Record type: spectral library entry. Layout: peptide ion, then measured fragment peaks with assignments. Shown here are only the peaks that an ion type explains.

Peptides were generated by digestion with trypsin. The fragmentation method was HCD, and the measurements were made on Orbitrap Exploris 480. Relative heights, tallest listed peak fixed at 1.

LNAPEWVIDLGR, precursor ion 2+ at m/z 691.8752
175.120 (int. 0.411) "y1";
227.102 (int. 0.178) "int PE";
228.134 (int. 0.923) "b2";
413.183 (int. 0.216) "int PEW";
542.790 (int. 0.289) "y9^2";
573.337 (int. 0.523) "y5";
672.408 (int. 0.371) "y6";
858.481 (int. 0.501) "y7";
987.532 (int. 0.371) "y8";
1084.581 (int. 1.000) "y9"
Confidence: 0.99